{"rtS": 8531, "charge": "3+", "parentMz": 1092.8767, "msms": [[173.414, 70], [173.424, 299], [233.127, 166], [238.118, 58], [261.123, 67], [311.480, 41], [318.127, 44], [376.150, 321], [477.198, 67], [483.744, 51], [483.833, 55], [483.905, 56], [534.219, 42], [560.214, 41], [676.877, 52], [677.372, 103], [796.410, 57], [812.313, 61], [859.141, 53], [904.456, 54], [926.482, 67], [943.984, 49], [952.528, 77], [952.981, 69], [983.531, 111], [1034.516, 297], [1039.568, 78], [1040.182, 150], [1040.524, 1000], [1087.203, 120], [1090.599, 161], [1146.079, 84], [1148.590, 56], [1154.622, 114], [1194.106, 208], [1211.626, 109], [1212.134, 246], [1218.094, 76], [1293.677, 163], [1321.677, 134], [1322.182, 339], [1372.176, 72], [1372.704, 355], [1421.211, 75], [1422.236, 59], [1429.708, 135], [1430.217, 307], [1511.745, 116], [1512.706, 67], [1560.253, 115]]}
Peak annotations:
676.877 → y11++
926.482 → y16++
1039.568 → y18++ +LL
1211.626 → y21++ +DQT
1321.677 → y23++ +GY
1429.708 → y25++ +DT
1040.182 → y27+++ +PY
534.219 → b5
1421.211 → y25-NH3++
238.118 → b3-H2O
1087.203 → prec-NH3+++
1212.134 → y21++ M+1
1322.182 → y23++ M+1
1430.217 → y25++ M+1
Suggested sequence: GTPYDTGYDQTLLAEIADHFQPIRDQALK
Estimated confidence: 0.90
Runners-up: none
Mods: none | Molecular formula: C146H222N38O48 | Monoisotopic mass: 3275.6099 Da | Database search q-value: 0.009 | Source protein: Conserved carboxylase domain protein (CLOSTASPAR_05435, C0D837) | Location: 256-284 | Organism: [Clostridium] asparagiforme | Precursor neutral mass: 3275.608 Da

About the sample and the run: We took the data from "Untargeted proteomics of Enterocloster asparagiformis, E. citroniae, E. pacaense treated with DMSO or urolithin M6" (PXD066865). Experimental condition: material: cell lysate; treatment: vehicle (DMSO); time: 4 h. enzyme=trypsin. The data come from Orbitrap Fusion.